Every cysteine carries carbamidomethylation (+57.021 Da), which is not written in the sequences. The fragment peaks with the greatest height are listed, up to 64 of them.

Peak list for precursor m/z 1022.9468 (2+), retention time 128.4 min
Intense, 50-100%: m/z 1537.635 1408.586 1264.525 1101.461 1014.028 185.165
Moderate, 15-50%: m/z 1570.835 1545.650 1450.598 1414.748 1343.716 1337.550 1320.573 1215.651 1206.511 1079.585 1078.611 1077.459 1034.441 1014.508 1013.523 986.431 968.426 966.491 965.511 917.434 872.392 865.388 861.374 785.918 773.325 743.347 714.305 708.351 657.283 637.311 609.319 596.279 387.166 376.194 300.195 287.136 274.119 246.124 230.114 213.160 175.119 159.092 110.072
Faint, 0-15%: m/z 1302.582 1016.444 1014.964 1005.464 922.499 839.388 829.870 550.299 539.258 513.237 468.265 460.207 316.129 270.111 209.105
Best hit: WEALHAMECPCGPSLMR, probability 99%
Elemental formula: C86H133N25O25S4 | Matched intensity: 32% | Cleavages seen: 9 of 16 | Protein's organism: Gallus gallus | Neutral mass: 2043.879 Da | Order not fixed by the main ion series: W1-E2, P10-M16
Annotated peaks:
175.119  y(1)+
917.434  y(8)+
1077.459  y(9)+
1206.511  y(10)+
1337.550  y(11)+
1408.586  y(12)+
1545.650  y(13)+
773.325  y(13)++
829.870  y(14)++
865.388  y(15)++
316.129  b(2)+
387.166  b(3)+
637.311  b(5)+
708.351  b(6)+
839.388  b(7)+
968.426  b(8)+
861.374  b(15)-H2O++
609.319  a(5)+
110.072  H immonium
159.092  W immonium

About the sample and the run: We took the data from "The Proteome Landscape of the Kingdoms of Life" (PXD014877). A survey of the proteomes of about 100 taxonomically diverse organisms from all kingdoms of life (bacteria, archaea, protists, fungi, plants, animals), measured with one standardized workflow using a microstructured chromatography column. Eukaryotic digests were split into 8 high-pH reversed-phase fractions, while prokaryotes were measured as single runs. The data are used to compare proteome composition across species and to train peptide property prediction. Recorded for this sample: organism: Gallus gallus; fraction: high-pH fraction 7. Protease used: trypsin. Instrument: Q Exactive; fragmentation: HCD.